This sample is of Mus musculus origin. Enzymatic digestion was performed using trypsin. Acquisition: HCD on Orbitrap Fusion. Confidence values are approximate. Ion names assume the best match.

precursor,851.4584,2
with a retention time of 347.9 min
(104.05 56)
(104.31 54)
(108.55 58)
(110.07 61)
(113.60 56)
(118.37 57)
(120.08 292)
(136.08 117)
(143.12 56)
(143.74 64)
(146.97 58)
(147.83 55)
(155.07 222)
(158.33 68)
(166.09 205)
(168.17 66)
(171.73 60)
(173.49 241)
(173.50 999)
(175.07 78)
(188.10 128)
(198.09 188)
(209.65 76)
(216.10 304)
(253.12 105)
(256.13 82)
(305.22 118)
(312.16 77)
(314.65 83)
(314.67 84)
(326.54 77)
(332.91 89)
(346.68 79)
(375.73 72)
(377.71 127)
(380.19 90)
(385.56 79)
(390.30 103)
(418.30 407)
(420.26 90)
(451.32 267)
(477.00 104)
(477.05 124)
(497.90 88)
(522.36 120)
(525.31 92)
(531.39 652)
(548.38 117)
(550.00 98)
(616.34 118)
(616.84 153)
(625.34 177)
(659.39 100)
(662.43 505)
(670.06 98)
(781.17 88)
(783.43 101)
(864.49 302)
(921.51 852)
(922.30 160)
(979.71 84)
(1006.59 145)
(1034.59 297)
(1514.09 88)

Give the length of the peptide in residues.
13 amino acid residues.

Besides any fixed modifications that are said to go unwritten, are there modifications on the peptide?
Yes, this peptide has a TMTpro tag on the N-terminus.

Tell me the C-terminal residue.
Phenylalanine (F).

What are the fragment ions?
166.09 = y(1), 253.12 = y(2), 418.30 = b(1), 531.39 = b(2), 662.43 = b(3), 864.49 = b(5), 921.51 = b(6), 1034.59 = b(7), 390.30 = a(1), 1006.59 = a(7), 104.05 = Imm-M, 120.08 = Imm-F, 305.22 = whole tag

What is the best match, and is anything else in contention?
[+304.2071]-LLMSDGLNTLSSF (0.99)